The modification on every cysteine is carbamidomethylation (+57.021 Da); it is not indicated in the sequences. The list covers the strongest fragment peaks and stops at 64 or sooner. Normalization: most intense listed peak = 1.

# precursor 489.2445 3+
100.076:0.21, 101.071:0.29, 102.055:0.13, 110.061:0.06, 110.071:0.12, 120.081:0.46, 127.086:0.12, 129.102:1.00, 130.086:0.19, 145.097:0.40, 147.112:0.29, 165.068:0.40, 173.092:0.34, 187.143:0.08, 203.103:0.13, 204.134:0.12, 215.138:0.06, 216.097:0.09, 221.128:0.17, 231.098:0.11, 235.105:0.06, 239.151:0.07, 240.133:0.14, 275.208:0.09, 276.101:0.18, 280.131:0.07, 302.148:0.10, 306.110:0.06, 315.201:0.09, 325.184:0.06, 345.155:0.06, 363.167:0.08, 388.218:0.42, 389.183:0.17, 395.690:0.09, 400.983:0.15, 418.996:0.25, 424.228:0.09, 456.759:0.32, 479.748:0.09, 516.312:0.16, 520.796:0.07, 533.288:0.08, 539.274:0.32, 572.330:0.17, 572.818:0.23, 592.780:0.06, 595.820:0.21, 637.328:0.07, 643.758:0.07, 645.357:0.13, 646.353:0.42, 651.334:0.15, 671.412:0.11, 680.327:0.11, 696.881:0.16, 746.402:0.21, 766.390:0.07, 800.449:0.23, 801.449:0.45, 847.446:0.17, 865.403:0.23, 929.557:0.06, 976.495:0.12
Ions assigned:
ion	m/z
imm(Q)	101.071
imm(E)	102.055
y1-H2O	129.102
y1-NH3	130.086
y1	147.112
y2	204.134
b2	276.101
b3-CH4SO	325.184
y4	388.218
b3	389.183
y8++	424.228
y9-H2O++	479.748
y5	516.312
y10++	539.274
y11++	595.820
y6	645.357
y12-NH3++	651.334
y7	746.402
y8	847.446
y9	976.495
Proposed peptide: M(+15.99)QLTETTEKPSGK 0.99
Calculated monoisotopic mass: 1464.7130 Da | Precursor error: -0.9 ppm | Intensity explained: 39% | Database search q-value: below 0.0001 | Precursor neutral mass: 1464.712 Da | Order not fixed by the main ion series: M1-Q2, P10-S11

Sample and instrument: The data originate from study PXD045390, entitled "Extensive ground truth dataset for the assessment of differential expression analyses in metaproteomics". Proteins were digested with trypsin. The instrument in this experiment was Orbitrap Exploris 480; ions were fragmented by HCD.